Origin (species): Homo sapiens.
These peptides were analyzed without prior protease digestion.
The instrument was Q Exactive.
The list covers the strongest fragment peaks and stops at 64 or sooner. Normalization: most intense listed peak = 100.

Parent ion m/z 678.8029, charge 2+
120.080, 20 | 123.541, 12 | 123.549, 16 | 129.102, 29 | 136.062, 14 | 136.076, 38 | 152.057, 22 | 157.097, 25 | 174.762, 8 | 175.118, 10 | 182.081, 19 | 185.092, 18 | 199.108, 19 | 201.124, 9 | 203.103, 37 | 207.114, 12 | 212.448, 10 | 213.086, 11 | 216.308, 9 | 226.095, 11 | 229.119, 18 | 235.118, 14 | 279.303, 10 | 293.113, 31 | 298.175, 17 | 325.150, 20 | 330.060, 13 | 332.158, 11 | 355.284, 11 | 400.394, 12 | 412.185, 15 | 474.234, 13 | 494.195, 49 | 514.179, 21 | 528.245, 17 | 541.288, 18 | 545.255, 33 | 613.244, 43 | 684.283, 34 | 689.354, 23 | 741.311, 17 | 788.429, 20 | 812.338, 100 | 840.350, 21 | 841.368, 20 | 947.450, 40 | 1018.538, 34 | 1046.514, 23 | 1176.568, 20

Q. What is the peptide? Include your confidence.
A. DPDEGVAGAPTGSSP
P(correct): 0.99

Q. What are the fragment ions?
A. 185.092 a2 | 203.103 y2 | 213.086 b2 | 514.179 b5 | 545.255 y6 | 613.244 b6 | 684.283 b7 | 741.311 b8 | 812.338 b9

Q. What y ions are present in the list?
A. y2 and y6.

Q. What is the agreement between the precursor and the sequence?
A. Theoretical m/z = 678.7993, thus error = +5.3 ppm.

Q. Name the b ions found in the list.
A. b2, b5, b6, b7, b8 and b9.

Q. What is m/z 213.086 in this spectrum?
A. The ion b2 accounts for m/z 213.086: the first 2 residues (DP), charge 1+.